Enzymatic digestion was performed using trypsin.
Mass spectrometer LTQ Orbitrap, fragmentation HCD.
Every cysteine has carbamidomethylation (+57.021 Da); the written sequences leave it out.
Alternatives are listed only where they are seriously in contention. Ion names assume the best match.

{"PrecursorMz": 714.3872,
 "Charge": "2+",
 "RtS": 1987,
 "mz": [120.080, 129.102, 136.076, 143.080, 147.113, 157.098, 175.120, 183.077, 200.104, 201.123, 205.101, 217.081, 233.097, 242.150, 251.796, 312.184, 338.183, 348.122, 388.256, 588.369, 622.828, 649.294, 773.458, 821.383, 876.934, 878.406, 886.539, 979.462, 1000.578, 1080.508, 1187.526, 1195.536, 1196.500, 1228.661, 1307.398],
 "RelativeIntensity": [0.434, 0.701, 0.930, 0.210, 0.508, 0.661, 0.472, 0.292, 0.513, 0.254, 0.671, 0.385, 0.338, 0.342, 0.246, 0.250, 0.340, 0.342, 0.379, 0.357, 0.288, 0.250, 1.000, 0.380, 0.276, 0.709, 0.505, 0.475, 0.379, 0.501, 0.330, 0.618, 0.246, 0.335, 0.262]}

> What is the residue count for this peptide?
Peptide length = 14 residues.

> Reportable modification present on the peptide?
Negative.

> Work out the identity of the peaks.
y1 +K: 147.113
y4 +GAL: 388.256
y6 +SI: 588.369
y8 +NA: 773.458
y9 +I: 886.539
y10 +N: 1000.578
y12 +NN: 1228.661
b2 +AQ: 200.104
y1-H2O: 129.102
b2-NH3: 183.077
b11-NH3: 1080.508
internal-IGA: 242.150

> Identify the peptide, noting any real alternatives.
AQNNNINASIGALK
Match probability: 0.99
Lower-ranked matches: none

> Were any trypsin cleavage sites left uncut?
The peptide contains none.

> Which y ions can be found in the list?
y1, y4, y6, y8, y9, y10 and y12.